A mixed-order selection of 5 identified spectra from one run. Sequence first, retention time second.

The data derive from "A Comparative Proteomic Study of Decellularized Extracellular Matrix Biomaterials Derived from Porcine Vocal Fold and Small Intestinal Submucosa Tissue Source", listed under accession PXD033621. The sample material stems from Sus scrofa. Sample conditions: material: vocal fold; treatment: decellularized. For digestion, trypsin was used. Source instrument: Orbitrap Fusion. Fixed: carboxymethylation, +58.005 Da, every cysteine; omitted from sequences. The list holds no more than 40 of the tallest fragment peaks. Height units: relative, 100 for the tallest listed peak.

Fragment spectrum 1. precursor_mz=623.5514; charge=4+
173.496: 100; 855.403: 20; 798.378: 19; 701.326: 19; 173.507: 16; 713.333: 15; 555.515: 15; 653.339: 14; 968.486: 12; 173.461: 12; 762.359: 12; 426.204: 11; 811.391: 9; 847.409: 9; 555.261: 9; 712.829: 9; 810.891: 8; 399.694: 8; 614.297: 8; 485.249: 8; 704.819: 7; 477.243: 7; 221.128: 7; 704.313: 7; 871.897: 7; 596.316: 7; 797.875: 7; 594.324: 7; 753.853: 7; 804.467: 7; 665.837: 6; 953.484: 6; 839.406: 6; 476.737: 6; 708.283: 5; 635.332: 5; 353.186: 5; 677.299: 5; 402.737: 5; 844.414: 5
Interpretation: LRDPNGPFSACHAVLGPSEYFR
Estimated confidence: 0.99
Matched peaks: 485.249 -> y3, 614.297 -> y4, 701.326 -> y5, 798.378 -> y6, 399.694 -> y6²⁺, 855.403 -> y7, 968.486 -> y8, 797.875 -> y14²⁺, 596.316 -> b5, 653.339 -> b6, 677.299 -> b12²⁺, 712.829 -> b13²⁺, 762.359 -> b14²⁺, 847.409 -> b16²⁺, 635.332 -> b6-H2O, 704.313 -> b13-NH3²⁺, 753.853 -> b14-NH3²⁺, 704.819 -> b13-NH3²⁺ iso1, 713.333 -> b13²⁺ iso1
RT: 81.1 min

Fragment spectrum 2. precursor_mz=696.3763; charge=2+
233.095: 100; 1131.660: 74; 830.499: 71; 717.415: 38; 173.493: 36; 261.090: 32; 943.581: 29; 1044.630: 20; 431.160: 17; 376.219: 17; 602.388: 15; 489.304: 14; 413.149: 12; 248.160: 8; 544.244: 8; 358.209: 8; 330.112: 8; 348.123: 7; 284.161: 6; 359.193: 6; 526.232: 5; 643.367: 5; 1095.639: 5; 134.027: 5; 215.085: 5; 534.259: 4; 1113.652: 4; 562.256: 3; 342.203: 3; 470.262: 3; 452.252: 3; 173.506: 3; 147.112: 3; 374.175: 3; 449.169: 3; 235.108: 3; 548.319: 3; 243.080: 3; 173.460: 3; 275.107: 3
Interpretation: CVSTLLDLIQTK
Estimated confidence: 0.99
Matched peaks: 147.112 -> y1, 248.160 -> y2, 376.219 -> y3, 489.304 -> y4, 602.388 -> y5, 717.415 -> y6, 830.499 -> y7, 943.581 -> y8, 1044.630 -> y9, 1131.660 -> y10, 261.090 -> b2, 348.123 -> b3, 449.169 -> b4, 562.256 -> b5, 358.209 -> y3-H2O, 359.193 -> y3-NH3, 1113.652 -> y10-H2O, 243.080 -> b2-H2O, 330.112 -> b3-H2O, 431.160 -> b4-H2O, 544.244 -> b5-H2O, 134.027 -> a1, 233.095 -> a2, 534.259 -> a5, 342.203 -> int. LLD, 470.262 -> int. DLIQ
RT: 117.1 min

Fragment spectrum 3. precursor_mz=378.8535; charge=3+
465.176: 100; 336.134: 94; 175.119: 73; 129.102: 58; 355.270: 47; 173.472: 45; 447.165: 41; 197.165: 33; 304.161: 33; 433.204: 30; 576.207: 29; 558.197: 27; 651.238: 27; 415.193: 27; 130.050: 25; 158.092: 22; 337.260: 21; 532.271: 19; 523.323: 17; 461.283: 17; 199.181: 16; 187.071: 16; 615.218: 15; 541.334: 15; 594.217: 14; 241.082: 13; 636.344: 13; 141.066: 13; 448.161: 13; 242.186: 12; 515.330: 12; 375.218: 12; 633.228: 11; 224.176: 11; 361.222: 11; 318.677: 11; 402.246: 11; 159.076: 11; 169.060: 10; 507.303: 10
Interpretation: KLLEGEECR
Estimated confidence: 0.99
Matched peaks: 175.119 -> y1, 336.134 -> y2, 465.176 -> y3, 594.217 -> y4, 651.238 -> y5, 242.186 -> b2, 355.270 -> b3, 541.334 -> b5, 158.092 -> y1-NH3, 447.165 -> y3-H2O, 576.207 -> y4-H2O, 633.228 -> y5-H2O, 224.176 -> b2-H2O, 337.260 -> b3-H2O, 523.323 -> b5-H2O, 159.076 -> int. EG-CO, 169.060 -> int. EG-H2O, 187.071 -> int. EG
RT: 19.4 min

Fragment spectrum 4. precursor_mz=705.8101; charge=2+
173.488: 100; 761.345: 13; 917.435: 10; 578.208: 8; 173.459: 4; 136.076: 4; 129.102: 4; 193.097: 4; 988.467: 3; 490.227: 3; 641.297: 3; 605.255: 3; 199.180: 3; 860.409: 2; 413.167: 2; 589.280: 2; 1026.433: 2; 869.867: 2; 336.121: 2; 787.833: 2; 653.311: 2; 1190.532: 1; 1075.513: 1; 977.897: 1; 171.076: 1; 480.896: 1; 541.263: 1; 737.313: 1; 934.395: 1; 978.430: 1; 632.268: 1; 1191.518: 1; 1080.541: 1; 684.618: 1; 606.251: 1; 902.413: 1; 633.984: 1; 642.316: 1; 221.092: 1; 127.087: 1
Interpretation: GYDSAGVGVDGGNDK
Estimated confidence: 0.99
Matched peaks: 490.227 -> y5, 605.255 -> y6, 761.345 -> y8, 860.409 -> y9, 917.435 -> y10, 988.467 -> y11, 1075.513 -> y12, 1190.532 -> y13, 221.092 -> b2, 336.121 -> b3, 978.430 -> b11, 129.102 -> y1-H2O, 632.268 -> b7-H2O, 193.097 -> a2, 136.076 -> imm(Y)
RT: 24.1 min

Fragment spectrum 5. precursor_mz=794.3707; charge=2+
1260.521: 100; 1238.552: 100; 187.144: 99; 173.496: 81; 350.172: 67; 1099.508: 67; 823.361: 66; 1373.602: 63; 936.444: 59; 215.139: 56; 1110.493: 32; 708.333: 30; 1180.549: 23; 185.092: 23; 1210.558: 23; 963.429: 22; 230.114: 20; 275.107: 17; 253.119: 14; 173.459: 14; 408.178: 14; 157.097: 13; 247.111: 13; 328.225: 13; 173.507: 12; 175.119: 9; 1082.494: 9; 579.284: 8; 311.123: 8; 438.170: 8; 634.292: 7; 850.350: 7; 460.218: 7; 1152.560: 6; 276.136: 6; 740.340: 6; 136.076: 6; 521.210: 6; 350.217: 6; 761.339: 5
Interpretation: TIICYIDEQFER
Estimated confidence: 0.99
Matched peaks: 175.119 -> y1, 579.284 -> y4, 708.333 -> y5, 823.361 -> y6, 936.444 -> y7, 1099.508 -> y8, 1260.521 -> y9, 1373.602 -> y10, 215.139 -> b2, 328.225 -> b3, 634.292 -> b5-H2O, 187.144 -> a2, 247.111 -> int. IC-CO, 275.107 -> int. IC, 276.136 -> int. QF, 438.170 -> int. ICY, 136.076 -> imm(Y)
RT: 111.2 min